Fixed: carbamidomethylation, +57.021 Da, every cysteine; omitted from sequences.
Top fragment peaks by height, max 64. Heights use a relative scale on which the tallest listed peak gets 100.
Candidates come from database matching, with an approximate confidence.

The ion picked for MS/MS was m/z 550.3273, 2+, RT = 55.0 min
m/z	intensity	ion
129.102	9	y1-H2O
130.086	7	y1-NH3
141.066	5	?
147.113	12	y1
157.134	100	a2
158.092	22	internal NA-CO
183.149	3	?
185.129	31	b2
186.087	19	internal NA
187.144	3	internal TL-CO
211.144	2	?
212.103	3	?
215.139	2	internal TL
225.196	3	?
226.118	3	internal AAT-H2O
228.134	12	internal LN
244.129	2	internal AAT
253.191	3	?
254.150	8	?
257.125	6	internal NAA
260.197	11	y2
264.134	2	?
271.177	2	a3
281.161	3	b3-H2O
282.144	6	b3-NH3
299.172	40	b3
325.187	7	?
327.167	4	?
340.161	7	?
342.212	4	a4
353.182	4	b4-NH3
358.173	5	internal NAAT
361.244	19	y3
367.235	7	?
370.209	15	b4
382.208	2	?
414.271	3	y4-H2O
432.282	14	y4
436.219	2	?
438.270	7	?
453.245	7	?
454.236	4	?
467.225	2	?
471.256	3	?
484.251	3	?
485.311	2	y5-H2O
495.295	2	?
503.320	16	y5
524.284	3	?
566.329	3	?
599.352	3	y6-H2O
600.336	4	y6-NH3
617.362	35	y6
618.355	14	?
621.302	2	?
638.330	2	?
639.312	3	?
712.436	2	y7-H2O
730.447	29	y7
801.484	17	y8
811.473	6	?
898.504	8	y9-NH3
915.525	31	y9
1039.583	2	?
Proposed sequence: ALNALNAATLK
Match confidence: very high
PTMs: none | Elemental formula: C48H86N14O15 | Mass error: +0.3 ppm | Explained intensity: 80%

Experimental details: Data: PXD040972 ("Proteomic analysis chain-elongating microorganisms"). The sample: organism: Clostridium kluyveri-dominated enrichment culture; material: cell pellet; medium: mineral medium. The digest was prepared with trypsin. These are HCD spectra acquired on Q Exactive.